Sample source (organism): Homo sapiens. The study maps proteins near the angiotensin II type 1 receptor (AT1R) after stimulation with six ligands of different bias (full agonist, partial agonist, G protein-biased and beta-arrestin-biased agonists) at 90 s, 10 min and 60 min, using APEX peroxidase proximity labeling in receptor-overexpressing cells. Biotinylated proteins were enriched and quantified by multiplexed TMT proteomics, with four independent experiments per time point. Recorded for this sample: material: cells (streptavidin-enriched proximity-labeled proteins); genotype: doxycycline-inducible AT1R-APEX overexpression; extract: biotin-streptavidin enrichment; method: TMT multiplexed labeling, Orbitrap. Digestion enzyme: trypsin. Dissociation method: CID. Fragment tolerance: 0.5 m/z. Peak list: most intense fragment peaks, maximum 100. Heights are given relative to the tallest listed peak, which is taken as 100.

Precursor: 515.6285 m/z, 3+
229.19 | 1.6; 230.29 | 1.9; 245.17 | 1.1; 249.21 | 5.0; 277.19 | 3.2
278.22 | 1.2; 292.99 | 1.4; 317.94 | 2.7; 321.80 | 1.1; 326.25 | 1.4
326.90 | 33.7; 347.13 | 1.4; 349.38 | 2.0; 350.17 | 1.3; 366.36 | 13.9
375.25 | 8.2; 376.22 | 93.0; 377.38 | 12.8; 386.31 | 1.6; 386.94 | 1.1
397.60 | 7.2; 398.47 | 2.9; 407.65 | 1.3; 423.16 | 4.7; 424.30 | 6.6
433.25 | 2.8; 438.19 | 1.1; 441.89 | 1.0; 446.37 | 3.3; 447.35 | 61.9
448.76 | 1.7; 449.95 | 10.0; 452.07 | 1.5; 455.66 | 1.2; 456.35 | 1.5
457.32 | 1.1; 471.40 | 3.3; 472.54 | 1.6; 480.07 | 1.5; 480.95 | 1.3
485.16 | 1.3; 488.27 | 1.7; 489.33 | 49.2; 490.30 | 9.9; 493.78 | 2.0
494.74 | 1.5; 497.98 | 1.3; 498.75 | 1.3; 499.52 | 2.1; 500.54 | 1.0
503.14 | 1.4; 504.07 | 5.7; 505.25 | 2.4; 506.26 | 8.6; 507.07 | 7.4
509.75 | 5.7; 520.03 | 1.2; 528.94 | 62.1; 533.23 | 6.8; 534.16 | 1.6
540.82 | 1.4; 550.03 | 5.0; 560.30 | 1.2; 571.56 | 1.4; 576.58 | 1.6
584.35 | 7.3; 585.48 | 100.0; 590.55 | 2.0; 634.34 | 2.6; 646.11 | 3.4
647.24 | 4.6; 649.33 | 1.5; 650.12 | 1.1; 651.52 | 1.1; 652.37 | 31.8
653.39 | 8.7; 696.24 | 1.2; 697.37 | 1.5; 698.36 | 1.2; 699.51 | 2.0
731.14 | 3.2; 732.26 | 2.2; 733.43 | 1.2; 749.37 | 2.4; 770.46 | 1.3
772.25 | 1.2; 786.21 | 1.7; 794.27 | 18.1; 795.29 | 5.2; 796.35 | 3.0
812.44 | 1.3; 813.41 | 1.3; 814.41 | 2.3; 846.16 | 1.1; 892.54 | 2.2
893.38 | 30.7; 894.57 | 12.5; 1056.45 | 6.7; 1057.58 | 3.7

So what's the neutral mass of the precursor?
Applying (m/z − 1.00728) × 3 yields 1543.864 Da.

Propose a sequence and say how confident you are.
(+229.16)-NTSDFVYLK(+229.16)
Probability: 0.99
Other possibilities: none found

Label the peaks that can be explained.
- y1 +K(+229.16), 376.22
- y2 +L, 489.33
- y3 +Y, 652.37
- y3++, 326.90
- y5++ +FV, 449.95
- b4, 647.24
- b5 +F, 794.27
- b5++, 397.60
- b6 +V, 893.38
- b6++, 447.35
- b7 +Y, 1056.45
- b7++, 528.94
- b8++ +L, 585.48
- y3-H2O, 634.34
- y1 iso1, 377.38
- y2 iso1, 490.30
- y3 iso1, 653.39
- b5 iso1, 795.29
- b6 iso1, 894.57
- b7 iso1, 1057.58

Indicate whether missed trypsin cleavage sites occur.
There are none.

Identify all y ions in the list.
y1, y2, y3 and y5.

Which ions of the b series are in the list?
b4, b5, b6, b7 and b8.